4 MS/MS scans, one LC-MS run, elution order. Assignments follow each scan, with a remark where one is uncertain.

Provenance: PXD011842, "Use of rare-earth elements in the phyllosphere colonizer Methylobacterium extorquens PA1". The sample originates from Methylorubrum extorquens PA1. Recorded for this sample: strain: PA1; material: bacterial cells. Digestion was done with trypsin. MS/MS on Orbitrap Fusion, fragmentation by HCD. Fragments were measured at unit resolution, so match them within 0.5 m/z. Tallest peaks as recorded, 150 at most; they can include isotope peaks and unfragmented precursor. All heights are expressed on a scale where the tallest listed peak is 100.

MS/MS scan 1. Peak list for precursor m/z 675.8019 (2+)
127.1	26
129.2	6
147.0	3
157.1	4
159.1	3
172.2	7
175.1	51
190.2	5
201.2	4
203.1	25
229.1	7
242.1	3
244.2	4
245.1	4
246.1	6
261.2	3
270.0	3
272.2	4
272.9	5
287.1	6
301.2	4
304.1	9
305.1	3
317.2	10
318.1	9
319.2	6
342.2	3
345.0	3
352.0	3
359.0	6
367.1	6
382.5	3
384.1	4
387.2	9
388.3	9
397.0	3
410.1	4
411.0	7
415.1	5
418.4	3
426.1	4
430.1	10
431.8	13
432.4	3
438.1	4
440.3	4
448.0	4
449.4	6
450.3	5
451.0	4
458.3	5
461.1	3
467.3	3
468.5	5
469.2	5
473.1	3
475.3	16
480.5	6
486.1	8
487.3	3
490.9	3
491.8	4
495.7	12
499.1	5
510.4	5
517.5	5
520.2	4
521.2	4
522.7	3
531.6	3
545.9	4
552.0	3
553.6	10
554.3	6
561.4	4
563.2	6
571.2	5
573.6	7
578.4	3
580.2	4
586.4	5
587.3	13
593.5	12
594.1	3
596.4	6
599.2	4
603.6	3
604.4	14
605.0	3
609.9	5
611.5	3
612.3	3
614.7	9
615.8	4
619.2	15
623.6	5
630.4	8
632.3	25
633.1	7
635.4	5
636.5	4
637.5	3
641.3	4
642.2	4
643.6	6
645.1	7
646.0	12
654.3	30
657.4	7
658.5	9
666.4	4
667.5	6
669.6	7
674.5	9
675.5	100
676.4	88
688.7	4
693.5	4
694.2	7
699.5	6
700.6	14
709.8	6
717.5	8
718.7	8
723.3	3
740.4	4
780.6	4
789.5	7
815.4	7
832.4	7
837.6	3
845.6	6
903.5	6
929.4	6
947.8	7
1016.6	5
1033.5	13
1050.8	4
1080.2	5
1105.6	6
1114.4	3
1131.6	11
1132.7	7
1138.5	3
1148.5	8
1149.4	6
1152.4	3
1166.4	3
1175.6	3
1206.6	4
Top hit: AMDSNDLEK[+43.0058]ER 90%
Matched peaks: 175.1 y_1 or a_2, 203.1 b_2, 287.1 y_2-NH3, 304.1 y_2, 318.1 b_3, 387.2 b_4-H2O, 475.3 y_3, 604.4 y_4, 717.5 y_5, 815.4 y_6-NH3, 832.4 y_6, 929.4 y_7-NH3, 1033.5 y_8, 1148.5 y_9, 1149.4 y_9 M+1

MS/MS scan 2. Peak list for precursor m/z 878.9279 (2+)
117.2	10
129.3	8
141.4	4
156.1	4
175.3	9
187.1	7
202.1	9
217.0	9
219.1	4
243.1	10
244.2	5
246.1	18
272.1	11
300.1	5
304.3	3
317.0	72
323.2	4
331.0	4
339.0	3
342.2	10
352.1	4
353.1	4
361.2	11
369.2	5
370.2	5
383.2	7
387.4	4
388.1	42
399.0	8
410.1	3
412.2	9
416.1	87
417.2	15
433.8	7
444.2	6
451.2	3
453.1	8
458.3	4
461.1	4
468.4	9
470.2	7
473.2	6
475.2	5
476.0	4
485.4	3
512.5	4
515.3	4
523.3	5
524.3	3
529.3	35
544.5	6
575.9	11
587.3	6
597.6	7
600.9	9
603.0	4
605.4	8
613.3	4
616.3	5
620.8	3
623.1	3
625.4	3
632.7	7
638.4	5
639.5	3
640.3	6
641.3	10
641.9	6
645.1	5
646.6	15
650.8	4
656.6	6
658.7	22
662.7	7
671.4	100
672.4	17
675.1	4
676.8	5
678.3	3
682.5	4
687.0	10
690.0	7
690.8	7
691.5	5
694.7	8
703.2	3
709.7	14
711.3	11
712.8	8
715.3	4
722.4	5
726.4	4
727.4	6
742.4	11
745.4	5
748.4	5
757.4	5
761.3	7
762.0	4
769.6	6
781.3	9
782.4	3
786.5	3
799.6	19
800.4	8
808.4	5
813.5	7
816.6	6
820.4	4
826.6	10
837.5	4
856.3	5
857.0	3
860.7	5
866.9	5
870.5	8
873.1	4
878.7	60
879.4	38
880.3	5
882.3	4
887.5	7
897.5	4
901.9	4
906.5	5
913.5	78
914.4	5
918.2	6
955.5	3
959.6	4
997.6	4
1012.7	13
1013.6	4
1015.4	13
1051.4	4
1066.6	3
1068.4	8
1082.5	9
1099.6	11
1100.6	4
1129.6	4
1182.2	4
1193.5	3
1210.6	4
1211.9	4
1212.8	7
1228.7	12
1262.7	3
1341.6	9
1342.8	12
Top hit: [+57.0215]-SGDVIESVNGAPVNDAR 75%
Matched peaks: 117.2 a_1, 175.3 y_1, 202.1 b_2, 246.1 y_2, 317.0 b_3, 361.2 y_3, 388.1 a_4, 416.1 b_4, 417.2 b_4 M+1, 475.2 y_4, 529.3 b_5, 640.3 b_6-H2O, 671.4 y_6, 672.4 y_6 M+1, 727.4 b_7-H2O, 742.4 y_7, 745.4 b_7, 799.6 y_8, 913.5 y_9, 914.4 y_9 M+1, 997.6 b_10-H2O, 1012.7 y_10, 1013.6 y_10 M+1, 1015.4 b_10, 1099.6 y_11, 1100.6 y_11 M+1, 1210.6 y_12-H2O, 1228.7 y_12, 1341.6 y_13

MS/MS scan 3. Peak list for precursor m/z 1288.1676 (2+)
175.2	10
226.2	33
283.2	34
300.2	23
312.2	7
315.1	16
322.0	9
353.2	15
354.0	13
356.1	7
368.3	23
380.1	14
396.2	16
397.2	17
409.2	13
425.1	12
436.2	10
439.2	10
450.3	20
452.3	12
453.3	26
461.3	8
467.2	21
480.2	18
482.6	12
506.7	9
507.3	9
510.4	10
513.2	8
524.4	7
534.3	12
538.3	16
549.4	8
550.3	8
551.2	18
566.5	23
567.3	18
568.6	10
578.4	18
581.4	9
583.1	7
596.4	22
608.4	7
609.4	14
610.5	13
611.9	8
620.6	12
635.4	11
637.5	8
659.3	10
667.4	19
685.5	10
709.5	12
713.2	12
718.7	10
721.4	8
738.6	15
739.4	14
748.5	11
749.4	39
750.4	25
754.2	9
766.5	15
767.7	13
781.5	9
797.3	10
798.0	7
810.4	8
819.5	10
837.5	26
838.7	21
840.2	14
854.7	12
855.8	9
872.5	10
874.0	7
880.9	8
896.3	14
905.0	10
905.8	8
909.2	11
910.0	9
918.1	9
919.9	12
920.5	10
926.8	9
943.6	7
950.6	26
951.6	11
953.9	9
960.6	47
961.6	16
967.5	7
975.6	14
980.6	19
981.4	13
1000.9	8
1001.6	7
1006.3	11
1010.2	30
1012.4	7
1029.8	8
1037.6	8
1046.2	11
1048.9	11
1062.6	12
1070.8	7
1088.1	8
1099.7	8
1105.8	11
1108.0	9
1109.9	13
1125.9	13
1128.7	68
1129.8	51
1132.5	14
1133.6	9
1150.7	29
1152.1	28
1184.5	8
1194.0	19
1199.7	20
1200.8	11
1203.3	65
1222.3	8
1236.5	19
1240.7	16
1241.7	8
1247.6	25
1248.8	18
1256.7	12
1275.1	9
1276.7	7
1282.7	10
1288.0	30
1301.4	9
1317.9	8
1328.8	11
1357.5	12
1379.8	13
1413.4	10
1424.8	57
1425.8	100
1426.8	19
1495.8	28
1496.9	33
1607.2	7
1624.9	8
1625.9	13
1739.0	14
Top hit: GLPQGIAEALEAPAGAPAPNPTAASFR selected as M+1 55%; GLPQGIAEALEAPAGAPAPN[+0.9840]PTAASFR 15%
Matched peaks (first sequence): 175.2 y_1, 368.3 a_4, 396.2 b_4, 409.2 y_3, 436.2 b_5-NH3, 453.3 b_5, 480.2 y_4, 534.3 y_5-NH3, 538.3 a_6, 549.4 b_6-NH3, 566.5 b_6, 609.4 a_7, 635.4 y_6-NH3, 637.5 b_7, 738.6 a_8, 748.5 y_16^2 or b_8-H2O, 749.4 y_7, 766.5 b_8, 819.5 b_9-H2O, 837.5 b_9, 905.0 y_19^2, 943.6 y_9-NH3, 950.6 b_10, 951.6 b_10 M+1, 960.6 y_9, 961.6 y_9 M+1, 1062.6 b_11-NH3, 1128.7 y_11, 1129.8 y_11 M+1, 1150.7 b_12, 1199.7 y_12, 1200.8 y_12 M+1, 1256.7 y_13, 1424.8 y_15, 1495.8 y_16, 1624.9 y_17

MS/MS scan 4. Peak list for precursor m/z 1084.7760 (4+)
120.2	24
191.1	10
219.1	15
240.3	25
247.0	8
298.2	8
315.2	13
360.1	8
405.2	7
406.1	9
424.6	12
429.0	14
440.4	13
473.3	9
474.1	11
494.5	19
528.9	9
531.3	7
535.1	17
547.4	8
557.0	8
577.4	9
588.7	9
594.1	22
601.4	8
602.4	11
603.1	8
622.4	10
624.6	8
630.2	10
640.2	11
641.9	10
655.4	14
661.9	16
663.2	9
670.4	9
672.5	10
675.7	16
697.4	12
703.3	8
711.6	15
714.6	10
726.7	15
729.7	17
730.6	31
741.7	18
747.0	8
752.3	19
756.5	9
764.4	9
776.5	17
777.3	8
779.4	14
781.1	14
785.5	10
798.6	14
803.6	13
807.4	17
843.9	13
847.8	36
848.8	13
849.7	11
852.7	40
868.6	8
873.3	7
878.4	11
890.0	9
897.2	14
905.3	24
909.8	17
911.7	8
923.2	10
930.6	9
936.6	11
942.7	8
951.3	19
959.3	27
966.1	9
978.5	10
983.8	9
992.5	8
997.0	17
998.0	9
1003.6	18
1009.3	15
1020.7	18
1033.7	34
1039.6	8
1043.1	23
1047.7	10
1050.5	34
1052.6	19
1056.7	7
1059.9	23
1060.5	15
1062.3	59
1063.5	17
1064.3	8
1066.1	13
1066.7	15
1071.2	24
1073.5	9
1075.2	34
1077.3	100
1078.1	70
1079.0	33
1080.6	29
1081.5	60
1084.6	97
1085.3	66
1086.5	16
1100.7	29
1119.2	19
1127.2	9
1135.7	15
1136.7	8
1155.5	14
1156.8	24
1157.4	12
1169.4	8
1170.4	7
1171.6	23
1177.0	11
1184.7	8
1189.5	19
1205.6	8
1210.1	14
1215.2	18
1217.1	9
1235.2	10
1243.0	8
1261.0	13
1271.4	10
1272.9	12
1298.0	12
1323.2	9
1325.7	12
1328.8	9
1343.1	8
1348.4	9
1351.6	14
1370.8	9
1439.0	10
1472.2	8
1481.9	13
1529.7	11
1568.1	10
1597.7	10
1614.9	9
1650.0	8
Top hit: M[+15.9949]VLDRVPDNFFAEVEQSAFGTGVLVDGIDFSDDKMLQGR selected as M+2 50%; M[+15.9949]VLDRVPDNFFAEVEQSAFGTGVLVDGIDFSDDKMLQ[+0.9840]GR selected as M+1 15%
Matched peaks (first sequence): 120.2 Imm-F, 219.1 a_2, 247.0 b_2, 473.3 y_4, 528.9 b_9^2, 602.4 b_10^2, 711.6 b_12^2, 730.6 b_6, 852.7 y_24^3, 890.0 b_15^2 or y_25-H2O^3, 1033.7 y_19^2, 1056.7 b_9, 1062.3 y_20^2, 1135.7 y_21^2, 1343.1 y_25^2, 1481.9 y_13